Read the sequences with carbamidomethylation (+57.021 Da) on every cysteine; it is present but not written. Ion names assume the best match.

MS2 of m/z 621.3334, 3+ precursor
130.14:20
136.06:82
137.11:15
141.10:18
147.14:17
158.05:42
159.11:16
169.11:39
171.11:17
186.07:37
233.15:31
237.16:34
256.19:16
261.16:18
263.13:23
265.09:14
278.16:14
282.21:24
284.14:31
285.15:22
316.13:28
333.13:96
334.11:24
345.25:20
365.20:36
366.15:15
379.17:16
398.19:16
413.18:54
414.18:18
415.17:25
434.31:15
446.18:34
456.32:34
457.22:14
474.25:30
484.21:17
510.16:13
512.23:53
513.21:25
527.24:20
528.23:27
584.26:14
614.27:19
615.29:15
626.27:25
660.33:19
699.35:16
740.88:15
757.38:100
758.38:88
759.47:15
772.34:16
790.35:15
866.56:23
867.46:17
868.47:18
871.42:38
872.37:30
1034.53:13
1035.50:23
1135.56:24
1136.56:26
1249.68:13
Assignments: y1 (147.14), y3 (345.25), y4 (474.25), y5 (660.33), y6 (757.38), y6(2+) (379.17), y7 (871.42), y8 (1034.53), y9 (1135.56), b2 (186.07), b3 (333.13), b4 (446.18), b6 (614.27), b8(2+) (415.17), b3-NH3 (316.13), a2 (158.05), a7 (699.35), Imm-Y (136.06)
First choice: NAFLPAITYNPWEVVK (confidence 0.99)
Mods: none; Formula: C90H132N20O23; Precursor mass error: +0.5 ppm; Share of listed intensity explained: 38%; Cleavages seen: 12 of 15; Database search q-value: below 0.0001; Protein's organism: Trichodesmium erythraeum; Precursor neutral mass: 1860.978 Da

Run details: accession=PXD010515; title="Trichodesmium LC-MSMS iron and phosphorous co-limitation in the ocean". Sample: Trichodesmium erythraeum IMS101. Recorded for this sample: strain: IMS101. The sample was digested using trypsin. Which instrument? Orbitrap Fusion. Fragments were measured at unit resolution, so match them within 0.5 m/z.